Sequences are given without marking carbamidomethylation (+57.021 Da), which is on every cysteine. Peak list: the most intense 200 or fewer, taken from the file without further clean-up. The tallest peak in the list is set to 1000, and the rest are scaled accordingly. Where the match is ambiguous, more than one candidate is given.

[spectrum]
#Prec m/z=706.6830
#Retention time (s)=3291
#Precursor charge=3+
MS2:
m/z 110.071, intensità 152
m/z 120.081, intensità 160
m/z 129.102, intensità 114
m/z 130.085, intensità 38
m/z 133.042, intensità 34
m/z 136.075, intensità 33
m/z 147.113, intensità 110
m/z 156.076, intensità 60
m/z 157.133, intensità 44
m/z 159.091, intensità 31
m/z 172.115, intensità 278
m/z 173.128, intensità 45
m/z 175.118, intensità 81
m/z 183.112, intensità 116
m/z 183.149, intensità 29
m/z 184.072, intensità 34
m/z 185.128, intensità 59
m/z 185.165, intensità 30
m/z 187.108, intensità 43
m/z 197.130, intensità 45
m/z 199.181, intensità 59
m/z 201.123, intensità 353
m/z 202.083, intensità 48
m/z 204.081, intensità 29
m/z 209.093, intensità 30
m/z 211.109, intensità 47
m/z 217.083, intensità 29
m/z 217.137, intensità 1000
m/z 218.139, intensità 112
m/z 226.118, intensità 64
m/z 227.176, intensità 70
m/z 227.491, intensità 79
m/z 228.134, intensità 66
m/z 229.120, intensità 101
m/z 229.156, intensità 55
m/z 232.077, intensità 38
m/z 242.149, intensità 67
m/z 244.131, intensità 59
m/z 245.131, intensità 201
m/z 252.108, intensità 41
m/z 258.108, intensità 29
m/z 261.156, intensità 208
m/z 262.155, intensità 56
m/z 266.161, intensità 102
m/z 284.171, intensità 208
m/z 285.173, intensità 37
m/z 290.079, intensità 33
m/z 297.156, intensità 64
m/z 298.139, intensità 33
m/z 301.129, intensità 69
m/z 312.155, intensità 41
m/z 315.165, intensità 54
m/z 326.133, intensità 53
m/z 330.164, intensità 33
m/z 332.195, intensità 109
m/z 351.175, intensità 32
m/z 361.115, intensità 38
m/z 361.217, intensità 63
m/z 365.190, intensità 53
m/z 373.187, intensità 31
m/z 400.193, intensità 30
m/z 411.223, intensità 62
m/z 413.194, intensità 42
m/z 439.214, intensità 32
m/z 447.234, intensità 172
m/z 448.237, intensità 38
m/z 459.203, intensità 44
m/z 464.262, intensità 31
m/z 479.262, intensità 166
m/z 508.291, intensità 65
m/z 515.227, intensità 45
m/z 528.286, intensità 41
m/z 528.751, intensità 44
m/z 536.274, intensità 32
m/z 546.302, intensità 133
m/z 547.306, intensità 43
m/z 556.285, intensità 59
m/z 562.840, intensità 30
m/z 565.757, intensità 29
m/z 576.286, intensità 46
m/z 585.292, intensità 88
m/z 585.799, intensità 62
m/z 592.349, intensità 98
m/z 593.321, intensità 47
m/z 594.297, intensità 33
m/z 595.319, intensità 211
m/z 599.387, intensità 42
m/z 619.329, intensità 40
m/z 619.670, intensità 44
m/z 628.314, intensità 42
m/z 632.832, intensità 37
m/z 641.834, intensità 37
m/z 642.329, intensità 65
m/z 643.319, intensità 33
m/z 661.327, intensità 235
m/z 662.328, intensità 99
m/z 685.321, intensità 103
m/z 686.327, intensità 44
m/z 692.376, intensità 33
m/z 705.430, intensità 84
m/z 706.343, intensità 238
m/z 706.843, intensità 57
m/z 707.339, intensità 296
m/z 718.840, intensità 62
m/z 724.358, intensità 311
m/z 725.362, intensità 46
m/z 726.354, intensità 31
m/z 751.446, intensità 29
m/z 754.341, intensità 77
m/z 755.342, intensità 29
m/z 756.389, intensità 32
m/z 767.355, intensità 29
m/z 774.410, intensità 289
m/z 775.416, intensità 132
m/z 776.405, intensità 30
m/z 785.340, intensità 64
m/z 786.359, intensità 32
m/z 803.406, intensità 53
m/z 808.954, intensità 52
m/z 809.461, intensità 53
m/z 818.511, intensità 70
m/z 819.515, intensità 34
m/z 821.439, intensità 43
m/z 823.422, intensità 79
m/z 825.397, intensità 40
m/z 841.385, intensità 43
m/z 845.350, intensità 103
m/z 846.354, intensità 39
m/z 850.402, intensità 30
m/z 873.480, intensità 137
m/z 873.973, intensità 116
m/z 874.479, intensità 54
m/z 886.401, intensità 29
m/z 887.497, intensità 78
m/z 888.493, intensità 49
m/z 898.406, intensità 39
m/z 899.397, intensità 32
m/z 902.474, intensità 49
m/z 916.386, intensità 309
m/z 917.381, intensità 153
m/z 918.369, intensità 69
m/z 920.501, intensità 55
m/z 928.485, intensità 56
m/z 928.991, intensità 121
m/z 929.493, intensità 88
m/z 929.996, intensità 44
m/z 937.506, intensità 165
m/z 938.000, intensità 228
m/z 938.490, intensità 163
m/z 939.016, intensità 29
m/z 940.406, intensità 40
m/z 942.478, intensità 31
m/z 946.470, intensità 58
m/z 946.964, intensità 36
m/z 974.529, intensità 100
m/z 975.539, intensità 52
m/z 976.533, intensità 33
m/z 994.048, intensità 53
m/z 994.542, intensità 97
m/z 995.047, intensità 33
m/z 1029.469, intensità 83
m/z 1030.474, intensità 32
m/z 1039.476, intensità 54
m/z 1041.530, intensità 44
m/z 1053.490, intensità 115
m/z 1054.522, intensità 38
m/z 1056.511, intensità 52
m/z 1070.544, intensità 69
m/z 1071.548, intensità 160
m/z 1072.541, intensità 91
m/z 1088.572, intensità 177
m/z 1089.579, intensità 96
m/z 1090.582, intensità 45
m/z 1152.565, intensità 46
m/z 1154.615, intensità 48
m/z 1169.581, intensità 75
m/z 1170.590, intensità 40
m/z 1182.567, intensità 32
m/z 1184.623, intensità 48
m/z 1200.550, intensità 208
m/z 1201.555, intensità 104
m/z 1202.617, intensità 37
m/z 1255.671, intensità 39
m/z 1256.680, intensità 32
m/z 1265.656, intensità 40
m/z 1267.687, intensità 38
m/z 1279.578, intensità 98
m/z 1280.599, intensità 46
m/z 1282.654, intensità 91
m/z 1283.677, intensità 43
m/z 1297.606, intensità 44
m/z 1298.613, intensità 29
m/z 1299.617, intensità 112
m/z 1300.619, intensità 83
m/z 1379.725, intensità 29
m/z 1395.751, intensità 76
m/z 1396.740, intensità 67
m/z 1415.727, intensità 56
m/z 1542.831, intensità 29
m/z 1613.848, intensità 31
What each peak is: 147.113 (y1 +K), 284.171 (y2 +H), 447.234 (y3 +Y), 546.302 (y4 +V), 661.327 (y5 +D), 774.410 (y6 +I), 887.497 (y7 +L), 974.529 (y8 +S), 1071.548 (y9 +N(-nh3)), 536.274 (y9^2), 1184.623 (y10 +I), 1255.671 (y11 +A), 245.131 (b2 +ML), 129.102 (y1-18), 130.085 (y1-17), 266.161 (y2-18), 643.319 (y5-18), 1054.522 (y9-17), 619.329 (y11-18^2), 556.285 (b5-18), 685.321 (b6-18), 845.350 (b7-18), 916.386 (b8-18), 1029.469 (b9-18), 217.137 (a2), 298.139 (internal IN(-nh3)S), 312.155 (internal LTD-18), 330.164 (internal LTD), 361.115 (internal ECA), 411.223 (internal IN(-nh3)SL), 515.227 (internal DVYH), 110.071 (Imm-H), 133.042 (Imm-C(cam)), 136.075 (Imm-Y), 218.139 (a2 M+1), 285.173 (y2 M+1), 448.237 (y3 M+1), 547.306 (y4 M+1), 662.328 (y5 M+1), 686.327 (b6-18 M+1), 775.416 (y6 M+1), 846.354 (b7-18 M+1), 888.493 (y7 M+1), 975.539 (y8 M+1), 976.533 (y8 M+2), 1030.474 (b9-18 M+1), 1256.680 (y11 M+1)
Ranking:
1. MLTDLECAIN(-nh3)SLIDVYHK	tentative
Measured neutral mass: 2117.027 Da

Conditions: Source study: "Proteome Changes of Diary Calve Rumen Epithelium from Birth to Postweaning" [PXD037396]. Sample source (organism): Bos taurus. Experimental condition: strain: Holstein; material: rumen epithelium. Enzyme: trypsin. Spectra were recorded on Q Exactive HF using HCD fragmentation.